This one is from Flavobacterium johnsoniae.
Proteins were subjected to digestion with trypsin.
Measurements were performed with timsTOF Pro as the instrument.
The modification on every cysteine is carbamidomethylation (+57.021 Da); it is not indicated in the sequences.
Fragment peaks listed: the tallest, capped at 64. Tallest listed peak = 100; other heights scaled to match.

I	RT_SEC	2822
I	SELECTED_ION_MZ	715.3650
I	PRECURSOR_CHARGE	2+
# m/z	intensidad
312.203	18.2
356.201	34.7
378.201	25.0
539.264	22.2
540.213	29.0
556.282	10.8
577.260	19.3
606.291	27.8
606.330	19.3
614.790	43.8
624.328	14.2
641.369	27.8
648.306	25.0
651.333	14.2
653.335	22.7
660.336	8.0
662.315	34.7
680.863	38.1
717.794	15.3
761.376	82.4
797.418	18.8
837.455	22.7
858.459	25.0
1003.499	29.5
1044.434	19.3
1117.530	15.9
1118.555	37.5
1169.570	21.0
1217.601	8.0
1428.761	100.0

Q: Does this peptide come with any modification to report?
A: No, nothing to report.

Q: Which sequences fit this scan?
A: ALQNELLASDEAR
Probability correct: 99%

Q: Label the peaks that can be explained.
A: y(5) 577.260, y(6) 648.306, y(7) 761.376, y(9) 1003.499, y(10) 1117.530, b(5) 556.282, y(11)-NH3 2+ 614.790, b(6)-H2O 651.333

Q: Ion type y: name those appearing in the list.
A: y5, y6, y7, y9 and y10.

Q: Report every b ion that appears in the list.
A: b5.

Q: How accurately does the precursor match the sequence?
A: The theoretical m/z is 715.3677, which gives an error of -3.8 ppm.

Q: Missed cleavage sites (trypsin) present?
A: No missed sites.